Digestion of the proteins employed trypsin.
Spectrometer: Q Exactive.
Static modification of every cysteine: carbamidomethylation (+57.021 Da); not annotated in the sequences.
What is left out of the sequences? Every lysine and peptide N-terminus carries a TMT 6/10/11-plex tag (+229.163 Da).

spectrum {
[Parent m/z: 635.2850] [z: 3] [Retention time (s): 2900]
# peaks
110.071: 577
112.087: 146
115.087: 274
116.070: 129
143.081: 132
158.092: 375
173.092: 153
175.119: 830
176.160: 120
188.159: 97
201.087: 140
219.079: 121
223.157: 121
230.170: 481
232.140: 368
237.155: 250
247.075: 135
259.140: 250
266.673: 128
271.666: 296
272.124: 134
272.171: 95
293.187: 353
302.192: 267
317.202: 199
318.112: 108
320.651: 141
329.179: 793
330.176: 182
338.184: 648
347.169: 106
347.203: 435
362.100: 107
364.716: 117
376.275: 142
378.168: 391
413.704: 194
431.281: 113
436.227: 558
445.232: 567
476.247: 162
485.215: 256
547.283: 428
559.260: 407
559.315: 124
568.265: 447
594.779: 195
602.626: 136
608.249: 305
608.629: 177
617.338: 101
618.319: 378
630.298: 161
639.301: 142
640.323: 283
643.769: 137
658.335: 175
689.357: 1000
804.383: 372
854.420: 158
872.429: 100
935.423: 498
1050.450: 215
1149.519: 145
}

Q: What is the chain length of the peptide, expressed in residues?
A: Number of residues: 15.

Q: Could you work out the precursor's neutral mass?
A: The m/z less the proton mass (1.00728), all multiplied by 3, is 1902.833 Da.

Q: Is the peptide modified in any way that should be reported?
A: Yes (phosphorylation on S3).

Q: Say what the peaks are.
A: y1 = 175.119, y3 = 347.203, y4 = 476.247, y5 = 547.283, y6 = 618.319, y7 = 689.357, y8 = 804.383, y9 = 935.423, y10 = 1050.450, y11 = 1149.519, b1 = 317.202, b2^2 = 237.155, b3^2 = 320.651, b4^2 = 378.168, b6^2 = 485.215, b8^2 = 608.249, b9^2 = 643.769, y1-NH3 = 158.092, y2-NH3 = 259.140, y3-NH3 = 330.176, b3-H3PO4^2 = 271.666, b4-H3PO4^2 = 329.179, b6-H3PO4^2 = 436.227, b8-H3PO4^2 = 559.260, b9-H3PO4^2 = 594.779, b10-H3PO4^2 = 630.298, parent-H3PO4^3 = 602.626, int. AA-CO = 115.087, int. AA = 143.081, int. AT = 173.092, int. AE = 201.087, int. DM-CO = 219.079, int. DM = 247.075, int. AAE = 272.124, int. MDA = 318.112, int. DMD = 362.100, immonium R-NH3 = 112.087, whole tag = 230.170

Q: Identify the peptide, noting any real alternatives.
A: SRS[Phospho]DVDMDAAAEATR
How sure: firm

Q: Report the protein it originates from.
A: Rho guanine nucleotide exchange factor 11 (ARHGEF11, O15085), residues 633 to 647.

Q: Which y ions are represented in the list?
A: y1, y3, y4, y5, y6, y7, y8, y9, y10 and y11.

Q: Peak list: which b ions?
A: b1, b2, b3, b4, b6, b8 and b9.